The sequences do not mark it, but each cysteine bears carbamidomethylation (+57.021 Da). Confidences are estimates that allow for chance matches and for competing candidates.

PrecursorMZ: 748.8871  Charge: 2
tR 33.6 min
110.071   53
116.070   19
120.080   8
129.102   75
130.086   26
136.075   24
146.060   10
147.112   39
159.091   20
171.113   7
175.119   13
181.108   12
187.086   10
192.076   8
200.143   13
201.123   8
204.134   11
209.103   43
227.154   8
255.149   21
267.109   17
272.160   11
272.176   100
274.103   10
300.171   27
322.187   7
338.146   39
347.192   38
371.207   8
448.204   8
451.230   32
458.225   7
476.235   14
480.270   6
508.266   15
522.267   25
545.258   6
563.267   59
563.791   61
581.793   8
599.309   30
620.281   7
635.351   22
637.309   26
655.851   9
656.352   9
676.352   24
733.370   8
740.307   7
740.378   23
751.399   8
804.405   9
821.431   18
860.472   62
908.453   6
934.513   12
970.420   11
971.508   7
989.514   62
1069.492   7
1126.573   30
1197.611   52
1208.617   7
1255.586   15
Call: KLSVVMVYEEDGK
Match probability: 90%
Elemental formula: C66H109N15O22S
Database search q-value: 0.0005
Measured neutral mass: 1495.760 Da
Residues whose order the peaks leave open: K1-L2, S3-V4, M6-V7, Y8-E9, E10-D11
Interpreted peaks:
- 129.102: y1-H2O
- 130.086: y1-NH3
- 136.075: immonium Y
- 147.112: y1
- 204.134: y2
- 448.204: y4
- 740.307: y6
- 740.378: parent-NH3^2+
- 970.420: y8
- 1069.492: y9
- 1255.586: y11

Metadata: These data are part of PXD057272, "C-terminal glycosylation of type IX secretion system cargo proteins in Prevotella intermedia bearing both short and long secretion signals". Species sampled: Prevotella intermedia ATCC 25611 = DSM 20706. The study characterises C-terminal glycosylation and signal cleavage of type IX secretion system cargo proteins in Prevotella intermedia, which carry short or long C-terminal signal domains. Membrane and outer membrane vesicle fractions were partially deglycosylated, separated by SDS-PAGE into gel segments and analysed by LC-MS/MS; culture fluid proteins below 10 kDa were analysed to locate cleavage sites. Sample conditions: strain: ATCC 25611; medium: brain-heart infusion and tryptic soy broth with hemin, vitamin K and cysteine; time: 24 h growth. Enzyme: trypsin. Instrument | Orbitrap Fusion Lumos.